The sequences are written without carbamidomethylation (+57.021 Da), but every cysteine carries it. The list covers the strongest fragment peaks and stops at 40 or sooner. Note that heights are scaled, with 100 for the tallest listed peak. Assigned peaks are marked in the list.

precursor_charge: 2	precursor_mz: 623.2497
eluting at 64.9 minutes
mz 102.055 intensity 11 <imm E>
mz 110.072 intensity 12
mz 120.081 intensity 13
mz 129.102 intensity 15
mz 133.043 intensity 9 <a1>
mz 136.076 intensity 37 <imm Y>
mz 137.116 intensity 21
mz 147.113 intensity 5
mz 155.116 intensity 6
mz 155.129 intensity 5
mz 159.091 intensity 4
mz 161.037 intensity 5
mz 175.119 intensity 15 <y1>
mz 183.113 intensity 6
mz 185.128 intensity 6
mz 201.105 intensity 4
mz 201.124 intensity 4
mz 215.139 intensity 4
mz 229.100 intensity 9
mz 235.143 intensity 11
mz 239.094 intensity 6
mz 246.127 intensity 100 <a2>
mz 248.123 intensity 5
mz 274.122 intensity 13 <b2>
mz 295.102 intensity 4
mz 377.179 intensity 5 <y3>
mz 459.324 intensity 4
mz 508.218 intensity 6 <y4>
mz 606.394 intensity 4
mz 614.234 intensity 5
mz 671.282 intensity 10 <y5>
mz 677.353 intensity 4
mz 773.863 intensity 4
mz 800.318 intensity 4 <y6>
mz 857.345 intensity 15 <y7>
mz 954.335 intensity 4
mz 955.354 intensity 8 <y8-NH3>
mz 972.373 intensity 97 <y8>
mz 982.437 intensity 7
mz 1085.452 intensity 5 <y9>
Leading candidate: CIN[+0.9840]GEYMSDR, 99%
Theoretical neutral mass: 1244.4802 Da | Explained intensity: 66% | Observed mass: 1244.485 Da

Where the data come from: Species sampled: Homo sapiens. Sample conditions: material: prostate tissue, FFPE radical prostatectomy; extract: whole cell protein extract, FASP digest; method: super-SILAC spike-in, SAX fractionation, Q Exactive. Digestion of the proteins employed trypsin. The data were collected using HCD fragmentation.